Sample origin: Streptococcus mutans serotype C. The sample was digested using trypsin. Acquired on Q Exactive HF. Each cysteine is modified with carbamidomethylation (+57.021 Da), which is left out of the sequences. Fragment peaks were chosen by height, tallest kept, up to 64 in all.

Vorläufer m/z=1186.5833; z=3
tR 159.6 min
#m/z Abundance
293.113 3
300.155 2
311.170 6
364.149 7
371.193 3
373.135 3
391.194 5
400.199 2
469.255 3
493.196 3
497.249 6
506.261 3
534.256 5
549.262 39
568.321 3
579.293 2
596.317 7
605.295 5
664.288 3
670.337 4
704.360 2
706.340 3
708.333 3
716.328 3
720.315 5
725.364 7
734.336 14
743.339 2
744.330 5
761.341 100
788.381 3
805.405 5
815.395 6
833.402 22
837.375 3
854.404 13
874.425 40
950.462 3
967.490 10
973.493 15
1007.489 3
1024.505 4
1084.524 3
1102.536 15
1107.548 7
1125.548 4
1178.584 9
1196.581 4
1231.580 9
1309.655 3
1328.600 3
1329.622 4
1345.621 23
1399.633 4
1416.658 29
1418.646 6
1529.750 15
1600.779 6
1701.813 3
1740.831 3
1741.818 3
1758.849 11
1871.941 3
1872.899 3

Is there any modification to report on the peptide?
No modifications to list.

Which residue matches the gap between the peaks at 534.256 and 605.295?
Difference 71.039, in line with alanine (A) (residue mass 71.037).

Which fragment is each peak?
int. YE (293.113), int. AEV (300.155), int. PVN (311.170), int. AYE (364.149), int. NEE (373.135), y_3 (391.194), int. VNW (400.199), int. YEAE (493.196), int. PVNW (497.249), a_5 (506.261), b_5 (534.256), y_5 (549.262), int. PVNWV (596.317), b_6 (605.295), y_6 (664.288), a_7 (706.340), b_7-18 (716.328), int. PVNWVE (725.364), b_7 (734.336), y_7 (761.341), a_8 (805.405), b_8-18 (815.395), b_8 (833.402), y_8 (874.425), y_9 (973.493), y_10-18 (1084.524), y_10 (1102.536), b_11-18 (1125.548), y_11 (1231.580), y_12-17 (1328.600), y_12 (1345.621), y_13-17 (1399.633), y_13 (1416.658), y_14 (1529.750), y_15 (1600.779), y_16 (1701.813), y_17-18 (1740.831), y_17-17 (1741.818), y_17 (1758.849), y_18 (1871.941)

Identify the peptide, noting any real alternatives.
GLAYEAEVPVNWVEELGTAIANEEVLPDGTSER
How sure: very high
Alternative assignments: none

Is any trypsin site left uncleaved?
No.

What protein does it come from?
Leucine--tRNA ligase (leuS, Q8DS85), residues 147 to 179.

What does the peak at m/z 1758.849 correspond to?
Ion: y_17. m/z: 1758.849. Corresponds to the last 17 residues (GTAIANEEVLPDGTSER), charge 1+.

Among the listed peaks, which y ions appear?
y3, y5, y6, y7, y8, y9, y10, y11, y12, y13, y14, y15, y16, y17 and y18.